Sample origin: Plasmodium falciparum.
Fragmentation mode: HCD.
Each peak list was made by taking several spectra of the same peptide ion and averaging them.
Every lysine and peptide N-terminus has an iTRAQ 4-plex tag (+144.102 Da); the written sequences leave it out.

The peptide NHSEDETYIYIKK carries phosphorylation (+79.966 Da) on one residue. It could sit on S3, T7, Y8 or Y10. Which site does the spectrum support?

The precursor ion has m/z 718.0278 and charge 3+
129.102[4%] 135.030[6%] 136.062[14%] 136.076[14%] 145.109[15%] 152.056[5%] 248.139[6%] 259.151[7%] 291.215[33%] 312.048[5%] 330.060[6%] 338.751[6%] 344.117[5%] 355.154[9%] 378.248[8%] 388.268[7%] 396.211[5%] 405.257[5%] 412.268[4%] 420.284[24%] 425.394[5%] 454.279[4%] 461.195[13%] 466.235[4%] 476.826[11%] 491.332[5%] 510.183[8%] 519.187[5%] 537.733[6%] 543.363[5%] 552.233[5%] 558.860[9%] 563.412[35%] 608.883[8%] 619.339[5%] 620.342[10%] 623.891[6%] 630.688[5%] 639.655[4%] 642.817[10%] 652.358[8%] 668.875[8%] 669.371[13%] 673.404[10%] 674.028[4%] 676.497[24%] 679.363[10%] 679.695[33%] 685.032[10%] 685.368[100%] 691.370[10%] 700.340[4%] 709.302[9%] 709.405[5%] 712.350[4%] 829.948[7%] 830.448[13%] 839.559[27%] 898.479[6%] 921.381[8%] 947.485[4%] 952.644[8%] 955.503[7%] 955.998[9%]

Site: S3. Peptide: NHS(+79.97)EDETYIYIKK. Supporting ion data: y7++ at 608.883 and y8++ at 673.404. Fit: S3, not T7. With the modification on S3 there is a fit to b7++ at 519.187, y7++ at 608.883 and y8++ at 673.404; with it on Y8 there is not. Evidence: y4++ at 420.284, y5++ at 476.826 and y4+ at 839.559. Fits S3. Does not fit Y10.

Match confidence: 99%
Fragment annotation:
685.368,precursor-H3PO4+++
563.412,y2+
291.215,y1+
839.559,y4+
676.497,y3+
420.284,y4++
145.109,tag ion
136.076,immonium Y
830.448,y11-H3PO4++ isotope
476.826,y5++
673.404,y8++
355.154,b5-H3PO4++
709.302,b5-H3PO4+
952.644,y5+
510.183,b7-H2O++
608.883,y7++
259.151,b1+
829.948,y11-H3PO4++
338.751,y3++
898.479,y12-H3PO4++
396.211,b2+
519.187,b7++
712.350,precursor-NH3+++